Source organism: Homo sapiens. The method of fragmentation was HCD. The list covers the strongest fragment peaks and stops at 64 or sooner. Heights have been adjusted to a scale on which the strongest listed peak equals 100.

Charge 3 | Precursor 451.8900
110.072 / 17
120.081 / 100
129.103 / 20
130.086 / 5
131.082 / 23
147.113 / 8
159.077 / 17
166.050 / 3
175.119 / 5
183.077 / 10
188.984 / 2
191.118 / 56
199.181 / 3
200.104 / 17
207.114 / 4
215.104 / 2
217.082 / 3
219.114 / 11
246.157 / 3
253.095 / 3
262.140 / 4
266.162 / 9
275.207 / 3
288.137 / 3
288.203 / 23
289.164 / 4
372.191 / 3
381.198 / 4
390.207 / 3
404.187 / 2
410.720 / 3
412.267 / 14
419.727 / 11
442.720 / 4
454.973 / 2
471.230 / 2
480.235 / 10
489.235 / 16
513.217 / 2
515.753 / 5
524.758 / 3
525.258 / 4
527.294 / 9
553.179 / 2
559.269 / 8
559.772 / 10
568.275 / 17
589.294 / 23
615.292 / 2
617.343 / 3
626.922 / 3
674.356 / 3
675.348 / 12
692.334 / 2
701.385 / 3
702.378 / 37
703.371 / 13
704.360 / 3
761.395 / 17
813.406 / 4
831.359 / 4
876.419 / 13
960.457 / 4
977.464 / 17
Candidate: AFSATDSFDHKK - strong
PTMs: none
Monoisotopic mass: 1352.6361 Da
From protein: Parvalbumin alpha (PVALB, P20472)
Order not fixed by the main ion series: A1-F2
Ion assignments: 110.072 (imm H), 120.081 (imm F), 129.103 (y1-H2O), 130.086 (y1-NH3), 131.082 (internal SA-CO), 147.113 (y1), 159.077 (internal SA), 191.118 (a2), 217.082 (internal TD), 219.114 (b2), 253.095 (internal DH), 266.162 (internal HK), 275.207 (y2), 288.137 (b3-H2O), 372.191 (y6-H2O++), 381.198 (y6++), 412.267 (y3), 480.235 (y8-H2O++), 489.235 (y8++), 515.753 (y9-H2O++), 524.758 (y9++), 525.258 (y9++ 13C), 527.294 (y4), 559.269 (y10-H2O++), 559.772 (y10-H2O++ 13C), 568.275 (y10++), 674.356 (y5), 761.395 (y6), 876.419 (y7), 960.457 (y8-NH3), 977.464 (y8)